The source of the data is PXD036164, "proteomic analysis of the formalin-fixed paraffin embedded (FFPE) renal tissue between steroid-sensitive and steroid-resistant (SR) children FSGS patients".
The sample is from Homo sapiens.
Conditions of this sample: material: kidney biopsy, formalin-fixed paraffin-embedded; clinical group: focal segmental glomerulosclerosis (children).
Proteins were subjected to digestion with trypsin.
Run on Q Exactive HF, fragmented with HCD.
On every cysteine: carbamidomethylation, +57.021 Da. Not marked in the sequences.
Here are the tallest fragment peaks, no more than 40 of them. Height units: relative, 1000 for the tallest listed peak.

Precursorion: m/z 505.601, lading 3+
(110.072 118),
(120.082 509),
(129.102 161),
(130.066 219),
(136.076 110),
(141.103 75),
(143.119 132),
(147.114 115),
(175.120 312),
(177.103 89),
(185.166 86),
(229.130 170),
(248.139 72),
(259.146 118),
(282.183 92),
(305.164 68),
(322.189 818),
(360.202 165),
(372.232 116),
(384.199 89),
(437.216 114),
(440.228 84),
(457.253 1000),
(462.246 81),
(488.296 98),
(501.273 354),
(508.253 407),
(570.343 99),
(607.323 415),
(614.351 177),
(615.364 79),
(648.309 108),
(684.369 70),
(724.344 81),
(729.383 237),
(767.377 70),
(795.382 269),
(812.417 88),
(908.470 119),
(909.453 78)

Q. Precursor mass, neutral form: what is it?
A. First m/z − 1.00728, then × 3: 1513.781 Da.

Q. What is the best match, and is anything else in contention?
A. APGHVADFLVADFR [99%]

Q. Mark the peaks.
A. 110.072 is immonium H, 120.082 is immonium F, 141.103 is a2, 175.120 is y1, 305.164 is y2-NH3, 322.189 is y2, 437.216 is y3, 462.246 is b5, 508.253 is y4, 607.323 is y5, 648.309 is b7, 795.382 is b8, 908.470 is b9

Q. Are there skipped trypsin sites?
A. No missed sites.

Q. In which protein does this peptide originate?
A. Ketohexokinase (KHK, P50053), residues 64 to 77.